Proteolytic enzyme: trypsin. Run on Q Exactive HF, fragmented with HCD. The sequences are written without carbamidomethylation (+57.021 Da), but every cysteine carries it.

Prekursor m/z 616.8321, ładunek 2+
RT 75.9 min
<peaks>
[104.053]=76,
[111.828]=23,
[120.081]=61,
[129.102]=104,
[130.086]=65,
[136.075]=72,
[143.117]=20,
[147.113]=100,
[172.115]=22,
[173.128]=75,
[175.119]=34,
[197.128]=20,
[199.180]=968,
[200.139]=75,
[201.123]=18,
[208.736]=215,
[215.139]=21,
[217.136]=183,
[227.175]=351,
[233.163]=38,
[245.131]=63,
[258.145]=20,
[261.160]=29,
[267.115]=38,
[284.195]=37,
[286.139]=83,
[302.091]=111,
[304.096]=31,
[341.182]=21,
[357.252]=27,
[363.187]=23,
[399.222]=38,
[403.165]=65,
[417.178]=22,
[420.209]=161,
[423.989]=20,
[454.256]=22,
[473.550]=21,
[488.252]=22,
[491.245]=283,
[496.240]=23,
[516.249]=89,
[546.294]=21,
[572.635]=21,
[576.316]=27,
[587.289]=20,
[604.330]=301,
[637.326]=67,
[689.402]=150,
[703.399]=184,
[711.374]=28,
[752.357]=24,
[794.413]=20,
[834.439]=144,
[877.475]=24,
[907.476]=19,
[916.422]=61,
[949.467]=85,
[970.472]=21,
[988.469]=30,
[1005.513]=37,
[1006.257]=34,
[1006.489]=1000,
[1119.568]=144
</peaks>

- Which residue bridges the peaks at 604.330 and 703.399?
  The residue matching the gap of 99.069 is valine (V), residue mass 99.068.

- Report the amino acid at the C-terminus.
  Residue: lysine (K).

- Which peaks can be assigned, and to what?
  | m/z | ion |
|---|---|
| 104.053 | immonium M |
| 129.102 | y1-18 |
| 130.086 | y1-17 |
| 147.113 | y1 |
| 199.180 | a2 |
| 227.175 | b2 |
| 258.145 | y2-18 |
| 284.195 | b3 |
| 286.139 | int LGD |
| 304.096 | int GDM |
| 363.187 | y3 |
| 399.222 | b4 |
| 403.165 | int GDMV |
| 417.178 | int LGDM |
| 420.209 | y4 |
| 491.245 | y5 |
| 604.330 | y6 |
| 703.399 | y7 |
| 834.439 | y8 |
| 949.467 | y9 |
| 988.469 | y10-18 |
| 1006.489 | y10 |
| 1119.568 | y11 |

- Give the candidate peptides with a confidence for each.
  - LLGDMVIAGSEK (prob. 99%)

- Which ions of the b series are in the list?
  b2, b3 and b4.

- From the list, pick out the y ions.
  y1, y3, y4, y5, y6, y7, y8, y9, y10 and y11.

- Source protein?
  Dipeptidase (BSQ50_10210, A0A3Q8CG52, Liquorilactobacillus nagelii), residues 449 to 460; it is shared, with other genes numbering 1.

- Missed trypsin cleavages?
  Zero.